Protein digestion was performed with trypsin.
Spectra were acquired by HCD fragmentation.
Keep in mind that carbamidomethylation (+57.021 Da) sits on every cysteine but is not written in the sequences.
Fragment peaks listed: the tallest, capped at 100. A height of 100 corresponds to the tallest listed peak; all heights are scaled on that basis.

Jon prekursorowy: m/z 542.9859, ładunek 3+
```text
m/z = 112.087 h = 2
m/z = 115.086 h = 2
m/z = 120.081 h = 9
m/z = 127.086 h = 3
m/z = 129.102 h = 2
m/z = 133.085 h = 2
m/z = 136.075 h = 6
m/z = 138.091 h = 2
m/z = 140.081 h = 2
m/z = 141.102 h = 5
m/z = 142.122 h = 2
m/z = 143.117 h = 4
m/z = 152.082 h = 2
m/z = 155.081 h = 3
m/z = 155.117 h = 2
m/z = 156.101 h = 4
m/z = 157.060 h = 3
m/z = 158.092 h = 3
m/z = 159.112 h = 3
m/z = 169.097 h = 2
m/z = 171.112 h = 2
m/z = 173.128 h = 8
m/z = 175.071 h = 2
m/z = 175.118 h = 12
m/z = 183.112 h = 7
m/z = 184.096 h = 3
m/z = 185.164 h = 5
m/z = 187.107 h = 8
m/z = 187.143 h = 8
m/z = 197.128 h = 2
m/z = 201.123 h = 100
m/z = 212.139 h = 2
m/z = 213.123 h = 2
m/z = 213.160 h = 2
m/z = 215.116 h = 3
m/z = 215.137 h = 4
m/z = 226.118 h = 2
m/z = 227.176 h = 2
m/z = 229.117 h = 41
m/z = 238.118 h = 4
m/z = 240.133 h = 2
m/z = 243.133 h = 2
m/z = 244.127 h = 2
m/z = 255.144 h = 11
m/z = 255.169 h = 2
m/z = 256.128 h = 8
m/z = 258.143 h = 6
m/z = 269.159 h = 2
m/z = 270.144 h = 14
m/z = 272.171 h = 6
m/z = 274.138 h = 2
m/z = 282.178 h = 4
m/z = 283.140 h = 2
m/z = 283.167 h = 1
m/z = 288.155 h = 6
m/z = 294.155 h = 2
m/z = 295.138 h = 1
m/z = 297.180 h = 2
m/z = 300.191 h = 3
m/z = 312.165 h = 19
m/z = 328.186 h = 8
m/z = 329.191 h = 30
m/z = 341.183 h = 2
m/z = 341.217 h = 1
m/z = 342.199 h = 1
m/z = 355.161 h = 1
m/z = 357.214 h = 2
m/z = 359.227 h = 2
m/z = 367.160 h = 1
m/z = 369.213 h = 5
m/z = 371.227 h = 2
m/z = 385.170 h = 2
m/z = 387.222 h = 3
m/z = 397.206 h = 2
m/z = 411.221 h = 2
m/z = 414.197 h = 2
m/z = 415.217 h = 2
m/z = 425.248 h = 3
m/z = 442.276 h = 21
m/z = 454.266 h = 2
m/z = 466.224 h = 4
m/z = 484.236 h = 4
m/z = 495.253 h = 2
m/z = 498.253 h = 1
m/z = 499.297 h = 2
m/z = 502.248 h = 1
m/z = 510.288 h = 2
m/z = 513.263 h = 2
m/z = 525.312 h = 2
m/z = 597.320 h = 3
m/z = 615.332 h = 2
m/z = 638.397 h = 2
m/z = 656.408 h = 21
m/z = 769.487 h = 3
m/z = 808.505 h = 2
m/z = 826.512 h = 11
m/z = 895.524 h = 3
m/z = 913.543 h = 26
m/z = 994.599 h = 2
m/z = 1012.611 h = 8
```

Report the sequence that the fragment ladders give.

Precursor (3+) at m/z 542.9859: neutral mass 1625.936 Da.

y series, read from the C-terminus, starting from water plus a proton (19.018):
y1 175.118: +156.100 = R
y2 272.171: +97.053 = P
y3 329.191: +57.020 = G
y4 442.276: +113.085 = L/I
y6 656.408: +214.132 = a gap that may be L/I + T (this step gives no order)
y7 769.487: +113.079 = L/I
y8 826.512: +57.025 = G
y9 913.543: +87.031 = S
y10 1012.611: +99.068 = V
Delta (MH+ - last y): 614.33 = a gap that this step does not resolve

Start at 1.007 (a proton) and follow the b series from the N-terminus:
b2 229.117: +228.110 = a gap that may be D + L/I, or E + V, or M + P (this step gives no order)
b3 328.186: +99.069 = V
b4 415.217: +87.031 = S
b5 502.248: +87.031 = S
b6 615.332: +113.084 = L/I

So far the sequence reads [gap 228.110]VSSLVSGL[gap 214.132]LGPR, with masses in place of the unread parts. Mass does not tell L from I, so L stands for either.

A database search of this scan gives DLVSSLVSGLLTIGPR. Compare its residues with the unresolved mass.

- DL: calculated 228.111, observed 228.110
- LT: calculated 214.132, observed 214.132
Total: 1625.935 Da calculated, 1625.936 Da from the precursor.

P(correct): 0.99
Labelled peaks: Imm-R-NH3 = 112.087 | internal-GP-CO = 127.086 | internal-GL-CO = 143.117 | internal-GP = 155.081 | internal-SS-H2O = 157.060 | y1-NH3 = 158.092 | internal-VS-CO = 159.112 | internal-VS-H2O = 169.097 | internal-GL = 171.112 | internal-SS = 175.071 | y1 = 175.118 | internal-LV-CO = 185.164 | internal-VS = 187.107 | internal-LT-CO = 187.143 | internal-LT-H2O = 197.128 | a2 = 201.123 | internal-LV = 213.160 | internal-LT = 215.137 | internal-VSG-H2O = 226.118 | internal-LL = 227.176 | b2 = 229.117 | internal-SGL-H2O = 240.133 | internal-VSG = 244.127 | y2-NH3 = 255.144 | internal-VSS-H2O = 256.128 | internal-SGL = 258.143 | internal-SSL-H2O = 270.144 | y2 = 272.171 | internal-VSS = 274.138 | internal-SSL = 288.155 | a3 = 300.191 | y3-NH3 = 312.165 | b3 = 328.186 | y3 = 329.191 | internal-LVSG = 357.214 | internal-TIGP = 369.213 | internal-SGLL = 371.227 | a4 = 387.222 | b4-H2O = 397.206 | b4 = 415.217 | y4-NH3 = 425.248 | y4 = 442.276 | b5-H2O = 484.236 | b5 = 502.248 | y5-H2O = 525.312 | b6-H2O = 597.320 | b6 = 615.332 | y6-H2O = 638.397 | y6 = 656.408 | y7 = 769.487 | y8-H2O = 808.505 | y8 = 826.512 | y9 = 913.543 | y10-H2O = 994.599 | y10 = 1012.611